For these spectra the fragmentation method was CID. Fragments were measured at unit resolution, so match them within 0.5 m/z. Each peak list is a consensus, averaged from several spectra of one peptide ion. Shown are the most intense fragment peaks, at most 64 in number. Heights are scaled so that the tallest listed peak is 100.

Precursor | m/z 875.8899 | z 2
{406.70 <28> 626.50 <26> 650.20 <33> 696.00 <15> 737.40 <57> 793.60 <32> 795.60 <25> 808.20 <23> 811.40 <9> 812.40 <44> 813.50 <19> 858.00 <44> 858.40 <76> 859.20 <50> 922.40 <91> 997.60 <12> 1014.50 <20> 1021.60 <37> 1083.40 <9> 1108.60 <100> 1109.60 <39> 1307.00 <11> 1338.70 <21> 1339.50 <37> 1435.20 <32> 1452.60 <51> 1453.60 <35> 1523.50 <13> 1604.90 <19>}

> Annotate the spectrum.
y(6) = 650.20; y(7) +S = 737.40; y(8) +A = 808.20; y(9) +N = 922.40; y(10) +V = 1021.60; y(11) +S = 1108.60; y(13) +TE = 1338.70; y(14) +N = 1452.60; y(15) +A = 1523.50; b(10) = 1014.50; b(16) = 1604.90; b(6)-NH3 = 626.50; b(8)-H2O = 811.40; b(8)-NH3 = 812.40; b(10)-NH3 = 997.60; b(11)-H2O = 1083.40; b(8)-NH3 13C = 813.50; y(11) 13C = 1109.60; y(14) 13C = 1453.60

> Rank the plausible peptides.
NLANTESVNASDEGSDK
Est. probability: 0.99

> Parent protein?
Stress response protein nst1 (nst1, Q09863), residues 333 to 349.

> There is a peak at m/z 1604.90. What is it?
m/z: 1604.90 | Ion: b(16) | Description: the first 16 residues (NLANTESVNASDEGSD), charge 1+

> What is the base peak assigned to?
m/z 1108.60 is identified as y(11), representing the last 11 residues (SVNASDEGSDK), charge 1+.

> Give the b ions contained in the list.
b10 and b16.